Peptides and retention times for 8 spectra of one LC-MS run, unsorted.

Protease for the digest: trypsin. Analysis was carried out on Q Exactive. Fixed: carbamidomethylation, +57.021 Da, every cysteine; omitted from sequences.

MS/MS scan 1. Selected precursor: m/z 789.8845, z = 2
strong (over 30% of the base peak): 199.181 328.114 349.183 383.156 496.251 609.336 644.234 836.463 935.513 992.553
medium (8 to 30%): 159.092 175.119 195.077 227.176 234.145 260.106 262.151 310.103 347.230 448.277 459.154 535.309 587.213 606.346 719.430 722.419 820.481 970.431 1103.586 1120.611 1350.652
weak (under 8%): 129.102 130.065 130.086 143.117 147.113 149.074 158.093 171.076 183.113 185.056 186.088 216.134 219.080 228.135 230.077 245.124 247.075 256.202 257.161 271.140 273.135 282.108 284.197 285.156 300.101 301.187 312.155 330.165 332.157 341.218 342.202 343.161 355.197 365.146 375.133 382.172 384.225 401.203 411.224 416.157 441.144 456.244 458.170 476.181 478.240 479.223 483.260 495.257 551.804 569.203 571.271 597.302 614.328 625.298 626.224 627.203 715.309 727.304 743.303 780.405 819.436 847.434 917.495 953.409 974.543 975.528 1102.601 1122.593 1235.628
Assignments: 175.119 = y1, 262.151 = y2, 349.183 = y3, 496.251 = y4, 609.336 = y5, 722.419 = y6, 836.463 = y7, 992.553 = y9, 1120.611 = y10, 328.114 = b3, 459.154 = b4, 587.213 = b5, 644.234 = b6, 743.303 = b7, 970.431 = b9, 158.093 = y1-NH3, 245.124 = y2-NH3, 332.157 = y3-NH3, 478.240 = y4-H2O, 479.223 = y4-NH3, 819.436 = y7-NH3, 974.543 = y9-H2O, 975.528 = y9-NH3, 1102.601 = y10-H2O, 1103.586 = y10-NH3, 551.804 = y10-H2O++, 195.077 = b2-H2O, 310.103 = b3-H2O, 441.144 = b4-H2O, 569.203 = b5-H2O, 626.224 = b6-H2O, 627.203 = b6-NH3, 953.409 = b9-NH3, 715.309 = a7, 186.088 = internal QG, 219.080 = internal DM-CO, 228.135 = internal NL, 247.075 = internal DM, 260.106 = internal MQ, 271.140 = internal GVN, 285.156 = internal QGV, 341.218 = internal NLL, 375.133 = internal DMQ, 384.225 = internal GVNL, 476.181 = internal TDMQ
Likeliest peptide: (-17.03)-QTDMQGVNLLFSSR [99%]
Likely also present: LLDNWDTLASTLSK (2+), giving 147.113 = y1, 227.176 = b2, 234.145 = y2, 342.202 = b3, 347.230 = y3, 448.277 = y4, 456.244 = b4, 535.309 = y5, 606.346 = y6, 719.430 = y7, 820.481 = y8, 1235.628 = y11, 1350.652 = y12
RT (min): 43.1

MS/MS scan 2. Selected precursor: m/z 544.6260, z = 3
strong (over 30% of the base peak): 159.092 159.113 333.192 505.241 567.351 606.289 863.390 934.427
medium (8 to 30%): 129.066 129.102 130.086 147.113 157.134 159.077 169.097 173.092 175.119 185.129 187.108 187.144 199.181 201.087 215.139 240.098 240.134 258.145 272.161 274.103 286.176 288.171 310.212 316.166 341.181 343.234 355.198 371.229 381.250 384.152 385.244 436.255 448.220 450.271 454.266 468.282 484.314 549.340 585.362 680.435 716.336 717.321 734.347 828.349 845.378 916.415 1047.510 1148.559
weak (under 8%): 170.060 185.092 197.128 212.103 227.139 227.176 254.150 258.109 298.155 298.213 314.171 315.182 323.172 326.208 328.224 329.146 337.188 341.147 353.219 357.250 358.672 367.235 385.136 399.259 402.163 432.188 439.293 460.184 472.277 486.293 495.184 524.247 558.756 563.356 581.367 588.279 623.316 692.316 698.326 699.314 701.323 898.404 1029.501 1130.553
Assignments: 147.113 = y1, 333.192 = y2, 448.220 = y3, 505.241 = y4, 606.289 = y5, 734.347 = y6, 863.390 = y7, 934.427 = y8, 1047.510 = y9, 1148.559 = y10, 187.108 = b2, 258.145 = b3, 371.229 = b4, 484.314 = b5, 585.362 = b6, 129.102 = y1-H2O, 130.086 = y1-NH3, 315.182 = y2-H2O, 316.166 = y2-NH3, 588.279 = y5-H2O, 716.336 = y6-H2O, 717.321 = y6-NH3, 358.672 = y6-H2O++, 845.378 = y7-H2O, 916.415 = y8-H2O, 1029.501 = y9-H2O, 1130.553 = y10-H2O, 169.097 = b2-H2O, 240.134 = b3-H2O, 353.219 = b4-H2O, 567.351 = b6-H2O, 680.435 = b7-H2O, 159.113 = a2, 343.234 = a4, 157.134 = internal AL-CO, 159.077 = internal SA, 173.092 = internal AE-CO, 185.129 = internal AL, 187.144 = internal LT-CO, 197.128 = internal LT-H2O, 199.181 = internal LL-CO, 201.087 = internal AE, 215.139 = internal LT, 227.176 = internal LL, 240.098 = internal EQ-H2O, 254.150 = internal SAL-H2O, 258.109 = internal EQ, 272.161 = internal SAL, 274.103 = internal TGD, 286.176 = internal TLA, 298.213 = internal ALL, 310.212 = internal LLT-H2O, 314.171 = internal LAE, 328.224 = internal LLT, 329.146 = internal AEQ, 385.244 = internal SALL, 399.259 = internal ALLT, 402.163 = internal QTGD, 460.184 = internal TGDW, 159.092 = immonium W
Likeliest peptide: VSALLTLAEQTGDWK [99%]
RT (min): 42.1

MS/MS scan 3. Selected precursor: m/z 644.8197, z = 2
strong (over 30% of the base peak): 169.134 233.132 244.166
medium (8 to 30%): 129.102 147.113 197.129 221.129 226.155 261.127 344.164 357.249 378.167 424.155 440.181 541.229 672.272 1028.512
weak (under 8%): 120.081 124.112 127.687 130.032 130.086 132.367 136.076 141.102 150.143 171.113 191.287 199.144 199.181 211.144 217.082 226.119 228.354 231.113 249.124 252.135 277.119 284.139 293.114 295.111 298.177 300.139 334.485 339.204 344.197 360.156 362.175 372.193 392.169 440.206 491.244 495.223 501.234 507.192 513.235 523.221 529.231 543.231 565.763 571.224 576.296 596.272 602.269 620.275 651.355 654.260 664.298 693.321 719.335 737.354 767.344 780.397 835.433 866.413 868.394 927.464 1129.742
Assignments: 147.113 = y1, 244.166 = y2, 357.249 = y3, 651.355 = y5, 780.397 = y6, 927.464 = y7, 1028.512 = y8, 261.127 = b2, 362.175 = b3, 129.102 = y1-H2O, 130.086 = y1-NH3, 226.155 = y2-H2O, 197.129 = b2-CH4SO, 298.177 = b3-CH4SO, 344.164 = b3-H2O, 620.275 = b5-H2O, 737.354 = b6-CH4SO, 868.394 = b7-CH4SO, 233.132 = a2, 211.144 = internal IP, 221.129 = internal TF-CO, 231.113 = internal TF-H2O, 249.124 = internal TF, 277.119 = internal FE, 293.114 = internal EY, 295.111 = internal YM, 360.156 = internal TFE-H2O, 378.167 = internal TFE, 424.155 = internal EYM, 440.181 = internal FEY, 541.229 = internal TFEY, 571.224 = internal FEYM, 120.081 = immonium F, 136.076 = immonium Y
Likeliest peptide: M(+15.99)LTFEYMIPK [99%]
RT (min): 38.1

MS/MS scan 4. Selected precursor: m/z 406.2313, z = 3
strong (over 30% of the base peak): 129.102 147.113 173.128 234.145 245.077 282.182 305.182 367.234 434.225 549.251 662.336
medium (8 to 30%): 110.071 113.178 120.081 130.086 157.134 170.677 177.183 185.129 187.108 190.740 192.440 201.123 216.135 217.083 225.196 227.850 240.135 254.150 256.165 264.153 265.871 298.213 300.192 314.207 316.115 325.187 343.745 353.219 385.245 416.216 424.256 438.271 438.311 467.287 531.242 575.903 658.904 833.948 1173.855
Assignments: 147.113 = y1, 234.145 = y2, 305.182 = y3, 434.225 = y4, 549.251 = y5, 662.336 = y6, 187.108 = b2, 300.192 = b3, 129.102 = y1-H2O, 130.086 = y1-NH3, 216.135 = y2-H2O, 416.216 = y4-H2O, 531.242 = y5-H2O, 282.182 = b3-H2O, 157.134 = internal LA-CO, 173.128 = internal SI-CO, 185.129 = internal LA, 201.123 = internal SI, 217.083 = internal DE-CO, 245.077 = internal DE, 256.165 = internal LAA, 298.213 = internal ILA, 314.207 = internal SIL, 316.115 = internal DEA, 385.245 = internal SILA
Likeliest peptide: VSILAAIDEASK [99%]
RT (min): 37.8

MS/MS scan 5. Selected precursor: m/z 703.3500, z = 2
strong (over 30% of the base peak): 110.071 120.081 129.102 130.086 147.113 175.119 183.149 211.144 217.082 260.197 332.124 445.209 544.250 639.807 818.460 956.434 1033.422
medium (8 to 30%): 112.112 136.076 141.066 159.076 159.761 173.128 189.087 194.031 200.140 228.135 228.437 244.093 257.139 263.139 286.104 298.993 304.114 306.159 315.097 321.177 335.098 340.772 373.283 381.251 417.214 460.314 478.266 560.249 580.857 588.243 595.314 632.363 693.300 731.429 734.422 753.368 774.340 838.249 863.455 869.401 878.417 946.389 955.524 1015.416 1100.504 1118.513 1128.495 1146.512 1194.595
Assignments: 147.113 = y1, 260.197 = y2, 373.283 = y3, 460.314 = y4, 632.363 = y6, 731.429 = y7, 818.460 = y8, 955.524 = y9, 478.266 = y9++, 595.314 = y11++, 217.082 = b2, 304.114 = b3, 588.243 = b5, 774.340 = b7, 946.389 = b9, 1033.422 = b10, 1146.512 = b11, 129.102 = y1-H2O, 130.086 = y1-NH3, 286.104 = b3-H2O, 1015.416 = b10-H2O, 1128.495 = b11-H2O, 189.087 = a2, 560.249 = a5, 1118.513 = a11, 110.071 = immonium H, 120.081 = immonium F
Likeliest peptide: TDSFHSVGDSLLK [99%]
RT (min): 26.4

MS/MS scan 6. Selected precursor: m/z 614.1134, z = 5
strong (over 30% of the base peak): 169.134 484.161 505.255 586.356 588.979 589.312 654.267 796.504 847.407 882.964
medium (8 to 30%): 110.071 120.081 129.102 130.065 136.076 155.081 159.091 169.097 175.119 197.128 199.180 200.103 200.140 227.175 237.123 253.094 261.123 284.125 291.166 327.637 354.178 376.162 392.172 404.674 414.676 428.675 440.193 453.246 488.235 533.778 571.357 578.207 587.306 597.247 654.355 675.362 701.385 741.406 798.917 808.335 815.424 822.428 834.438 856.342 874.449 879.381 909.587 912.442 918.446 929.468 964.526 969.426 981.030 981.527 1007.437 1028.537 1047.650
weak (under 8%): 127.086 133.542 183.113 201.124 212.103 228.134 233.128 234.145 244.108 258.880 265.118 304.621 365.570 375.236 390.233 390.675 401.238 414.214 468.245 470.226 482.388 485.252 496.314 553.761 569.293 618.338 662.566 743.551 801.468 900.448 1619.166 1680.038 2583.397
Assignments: 175.119 = y1, 375.236 = y3, 571.357 = y5, 796.504 = y7, 909.587 = y8, 741.406 = y12++, 798.917 = y13++, 834.438 = y14++, 882.964 = y15++, 588.979 = y15+++, 981.030 = y17++, 654.355 = y17+++, 2583.397 = y24, 253.094 = b2, 484.161 = b4, 597.247 = b5, 654.267 = b6, 327.637 = b6++, 376.162 = b7++, 808.335 = b8, 404.674 = b8++, 879.381 = b9, 440.193 = b9++, 1007.437 = b10, 553.761 = b11++, 874.449 = y15-NH3++, 127.086 = internal GP-CO, 155.081 = internal GP, 169.097 = internal PA, 169.134 = internal VP-CO, 183.113 = internal VT-H2O, 197.128 = internal VP, 200.103 = internal AQ, 200.140 = internal QV-CO, 201.124 = internal VT, 212.103 = internal GPG, 228.134 = internal QV, 284.125 = internal PAD, 354.178 = internal PGAQ, 453.246 = internal PGAQV, 110.071 = immonium H, 120.081 = immonium F, 589.312 = y15+++ iso1, 981.527 = y17++ iso1
Likeliest peptide: HDACLGPGAQVPVPADFCQHLPKPVTVR [99%]
RT (min): 34.4

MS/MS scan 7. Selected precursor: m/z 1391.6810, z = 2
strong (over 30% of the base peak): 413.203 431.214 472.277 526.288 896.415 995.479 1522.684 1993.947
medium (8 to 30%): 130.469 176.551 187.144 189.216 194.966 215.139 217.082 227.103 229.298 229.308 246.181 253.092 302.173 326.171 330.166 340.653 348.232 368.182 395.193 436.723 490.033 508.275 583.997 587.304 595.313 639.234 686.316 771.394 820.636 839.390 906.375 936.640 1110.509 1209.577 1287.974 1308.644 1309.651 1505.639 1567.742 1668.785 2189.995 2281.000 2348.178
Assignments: 246.181 = y2, 472.277 = y4, 587.304 = y5, 839.390 = y7, 896.415 = y8, 995.479 = y9, 1110.509 = y10, 1209.577 = y11, 1308.644 = y12, 1567.742 = y14, 1668.785 = y15, 1993.947 = y18, 217.082 = b2, 330.166 = b3, 431.214 = b4, 413.203 = b4-H2O, 526.288 = b5-H2O, 771.394 = b8-H2O, 302.173 = a3, 187.144 = internal TL-CO, 215.139 = internal TL, 227.103 = internal PE, 253.092 = internal HD, 326.171 = internal PEV, 686.316 = internal PEVTCV, 1309.651 = y12 iso1
Likeliest peptide: DTLTISGTPEVTCVVVDVGHDDPEVK [99%]
RT (min): 39.0

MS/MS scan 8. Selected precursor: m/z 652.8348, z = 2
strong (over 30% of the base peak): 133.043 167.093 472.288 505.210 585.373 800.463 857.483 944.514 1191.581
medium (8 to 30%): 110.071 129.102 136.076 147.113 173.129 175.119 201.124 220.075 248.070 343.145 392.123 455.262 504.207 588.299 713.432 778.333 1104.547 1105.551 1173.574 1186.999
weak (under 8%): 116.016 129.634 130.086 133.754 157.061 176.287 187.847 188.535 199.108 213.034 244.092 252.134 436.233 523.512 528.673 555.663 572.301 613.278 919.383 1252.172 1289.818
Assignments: 175.119 = y1, 472.288 = y4, 585.373 = y5, 713.432 = y6, 800.463 = y7, 857.483 = y8, 944.514 = y9, 1104.547 = y10, 1191.581 = y11, 201.124 = b2, 505.210 = b5, 455.262 = y4-NH3, 1173.574 = y11-H2O, 343.145 = b3-H2O, 173.129 = a2, 199.108 = internal PT, 220.075 = internal SC-CO, 248.070 = internal SC, 392.123 = internal SCSG, 133.043 = immonium C(cam), 1105.551 = y10 iso1
Likeliest peptide: ISCSGSQLPTVR [99%]
RT (min): 19.1